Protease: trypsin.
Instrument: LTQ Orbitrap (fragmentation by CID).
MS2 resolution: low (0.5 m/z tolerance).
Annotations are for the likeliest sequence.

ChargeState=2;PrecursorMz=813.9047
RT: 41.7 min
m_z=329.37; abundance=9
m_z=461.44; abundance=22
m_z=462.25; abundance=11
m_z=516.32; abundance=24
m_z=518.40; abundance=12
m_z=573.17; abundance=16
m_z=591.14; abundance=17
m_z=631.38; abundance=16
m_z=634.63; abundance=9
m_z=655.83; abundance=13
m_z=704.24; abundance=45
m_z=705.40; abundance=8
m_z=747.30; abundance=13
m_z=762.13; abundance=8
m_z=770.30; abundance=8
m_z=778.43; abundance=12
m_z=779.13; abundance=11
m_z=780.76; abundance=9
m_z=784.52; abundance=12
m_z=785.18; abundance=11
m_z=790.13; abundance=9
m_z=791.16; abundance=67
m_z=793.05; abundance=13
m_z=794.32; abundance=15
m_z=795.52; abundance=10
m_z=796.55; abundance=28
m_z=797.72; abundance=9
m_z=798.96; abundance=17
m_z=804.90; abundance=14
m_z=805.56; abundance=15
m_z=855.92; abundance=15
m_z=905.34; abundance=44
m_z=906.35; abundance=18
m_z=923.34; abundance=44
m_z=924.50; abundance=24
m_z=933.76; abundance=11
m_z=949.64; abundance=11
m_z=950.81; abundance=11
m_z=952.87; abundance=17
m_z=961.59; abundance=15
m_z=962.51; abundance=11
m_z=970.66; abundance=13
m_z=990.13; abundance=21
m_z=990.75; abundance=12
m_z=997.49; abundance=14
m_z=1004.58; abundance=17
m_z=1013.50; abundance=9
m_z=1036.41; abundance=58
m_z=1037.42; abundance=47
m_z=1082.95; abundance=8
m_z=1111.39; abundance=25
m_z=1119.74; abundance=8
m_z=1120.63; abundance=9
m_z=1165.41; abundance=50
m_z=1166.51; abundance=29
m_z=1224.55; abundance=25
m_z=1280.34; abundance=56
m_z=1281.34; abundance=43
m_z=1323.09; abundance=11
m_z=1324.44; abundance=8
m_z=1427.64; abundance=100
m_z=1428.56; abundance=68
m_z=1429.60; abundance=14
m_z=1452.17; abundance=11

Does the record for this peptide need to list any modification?
Yes, the peptide is modified: formylation on T7.

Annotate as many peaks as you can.
516.32: y4
631.38: y5
794.32: y6
923.34: y7
1036.41: y8
1165.41: y9
1280.34: y10
1427.64: y11
778.43: y12²⁺
591.14: b5
704.24: b6
1111.39: b9
1224.55: b10
770.30: y12-NH3²⁺
573.17: b5-H2O
804.90: prec-H2O²⁺
705.40: b6+i
795.52: y6+i
924.50: y7+i
1037.42: y8+i
1166.51: y9+i
1281.34: y10+i
1428.56: y11+i

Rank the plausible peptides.
AKFDEIT[Formyl]YDLVER
Conf.: 90%
Could also be: nothing close

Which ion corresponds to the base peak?
m/z 1427.64 is identified as y11, representing the last 11 residues (FDEITYDLVER), charge 1+.

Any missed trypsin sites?
1 in total, after K2.

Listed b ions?
b5, b6, b9 and b10.

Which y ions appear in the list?
y4, y5, y6, y7, y8, y9, y10, y11 and y12.